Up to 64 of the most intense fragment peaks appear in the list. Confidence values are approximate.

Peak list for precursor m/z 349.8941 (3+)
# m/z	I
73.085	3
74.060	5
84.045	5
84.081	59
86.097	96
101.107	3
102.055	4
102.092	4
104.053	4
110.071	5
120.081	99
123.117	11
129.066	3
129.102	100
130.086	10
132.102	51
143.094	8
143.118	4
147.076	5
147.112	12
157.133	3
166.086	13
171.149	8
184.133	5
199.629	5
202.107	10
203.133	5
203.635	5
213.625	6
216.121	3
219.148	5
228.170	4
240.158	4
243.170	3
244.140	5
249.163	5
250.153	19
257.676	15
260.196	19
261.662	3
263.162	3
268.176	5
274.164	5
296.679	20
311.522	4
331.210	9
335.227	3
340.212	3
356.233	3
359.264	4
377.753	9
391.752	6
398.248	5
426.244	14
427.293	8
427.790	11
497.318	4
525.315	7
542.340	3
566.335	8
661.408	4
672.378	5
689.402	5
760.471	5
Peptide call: KRASVFVKL (0.90)
Modifications: none | Precursor error: +0.4 ppm | Matched intensity: 50% | Precursor neutral mass: 1046.660 Da | Residues whose order the peaks leave open: K1-V5
Ions assigned: 84.081 = imm. K-NH3, 86.097 = imm. L/I, 101.107 = a1, 120.081 = imm. F, 132.102 = y1, 213.625 = b4-NH3++, 228.170 = internal-VK, 243.170 = y2-NH3, 260.196 = y2, 263.162 = b5-NH3++, 268.176 = b2-NH3, 359.264 = y3, 426.244 = b4-NH3, 525.315 = b5-NH3, 542.340 = b5, 661.408 = a6, 672.378 = b6-NH3, 689.402 = b6

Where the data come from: The sample originates from Homo sapiens. Experimental condition: material: kidney tumour tissue; clinical group: renal cell carcinoma; extract: HLA class I immunopeptides (W6/32 immunoprecipitation); fraction: 3. Data were acquired on peptides that had not been treated with a protease. The data come from Q Exactive HF.